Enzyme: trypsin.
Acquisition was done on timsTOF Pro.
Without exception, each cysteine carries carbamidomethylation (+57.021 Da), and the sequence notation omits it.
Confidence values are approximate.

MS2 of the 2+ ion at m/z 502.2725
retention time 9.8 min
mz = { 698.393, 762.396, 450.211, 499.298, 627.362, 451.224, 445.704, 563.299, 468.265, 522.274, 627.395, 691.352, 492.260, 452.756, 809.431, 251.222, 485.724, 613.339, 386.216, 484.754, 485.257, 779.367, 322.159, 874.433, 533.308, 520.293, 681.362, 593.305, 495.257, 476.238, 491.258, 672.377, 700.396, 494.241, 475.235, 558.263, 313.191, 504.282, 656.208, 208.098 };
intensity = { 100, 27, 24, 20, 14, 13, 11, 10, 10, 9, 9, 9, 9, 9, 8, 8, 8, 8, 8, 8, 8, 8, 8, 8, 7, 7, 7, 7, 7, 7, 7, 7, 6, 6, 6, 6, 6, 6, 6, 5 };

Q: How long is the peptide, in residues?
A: Length: 8 residues.

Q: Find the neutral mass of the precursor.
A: Result 1002.530 Da; calc: (m/z − 1.00728) × 2.

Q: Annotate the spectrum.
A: {"b3": 313.191, "y2": 322.159, "y3-CH4SO": 386.216, "y3": 450.211, "y4-CH4SO": 499.298, "y4": 563.299, "y5-CH4SO": 627.362, "y5": 691.352, "y6-CH4SO": 698.393, "y6": 762.396}

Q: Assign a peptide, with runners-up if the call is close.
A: LQAQIQM[Oxidation]R, probability 0.99

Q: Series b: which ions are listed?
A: b3.